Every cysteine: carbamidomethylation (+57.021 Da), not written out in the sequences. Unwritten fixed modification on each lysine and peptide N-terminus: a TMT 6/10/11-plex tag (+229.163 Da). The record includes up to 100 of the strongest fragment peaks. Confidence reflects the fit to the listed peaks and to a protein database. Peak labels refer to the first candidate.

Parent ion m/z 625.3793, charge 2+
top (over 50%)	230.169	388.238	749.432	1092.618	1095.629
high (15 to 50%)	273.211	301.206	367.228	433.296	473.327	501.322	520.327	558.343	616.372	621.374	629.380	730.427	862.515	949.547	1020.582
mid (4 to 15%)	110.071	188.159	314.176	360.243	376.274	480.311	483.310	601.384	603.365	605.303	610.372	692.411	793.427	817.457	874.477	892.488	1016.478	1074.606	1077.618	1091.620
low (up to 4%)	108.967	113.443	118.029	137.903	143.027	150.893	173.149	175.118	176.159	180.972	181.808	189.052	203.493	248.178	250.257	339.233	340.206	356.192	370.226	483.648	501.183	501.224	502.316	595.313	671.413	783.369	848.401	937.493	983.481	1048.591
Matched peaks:
376.27 → y1 +K
433.30 → y2 +G
520.33 → y3 +S
621.37 → y4 +T
692.41 → y5 +A
749.43 → y6 +G
862.52 → y7 +I
949.55 → y8 +S
301.21 → b1 +A
388.24 → b2 +S
501.32 → b3 +I
558.34 → b4 +G
629.38 → b5 +A
730.43 → b6 +T
817.46 → b7 +S
874.48 → b8 +G
502.32 → y3-H2O
603.37 → y4-H2O
370.23 → b2-H2O
483.31 → b3-H2O
273.21 → a1
360.24 → a2
473.33 → a3
601.38 → a5
616.37 → p-H2O++
230.17 → intact tag
Possible identities:
1) ASIGATSGK: 99%
Calculated mass: 1248.7443 Da
Mass error: -0.2 ppm
Intensity explained: 62%
Neutral mass: 1248.744 Da

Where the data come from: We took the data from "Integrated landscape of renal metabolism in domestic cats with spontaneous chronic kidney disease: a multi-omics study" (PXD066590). The origin of the sample is Felis catus. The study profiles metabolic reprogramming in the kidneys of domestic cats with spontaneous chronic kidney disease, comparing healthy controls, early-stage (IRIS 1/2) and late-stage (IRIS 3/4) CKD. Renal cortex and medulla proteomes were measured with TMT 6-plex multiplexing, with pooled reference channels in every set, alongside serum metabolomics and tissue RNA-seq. Recorded for this sample: material: kidney cortex. Proteins were proteolysed with trypsin. Spectra from Orbitrap Fusion Lumos.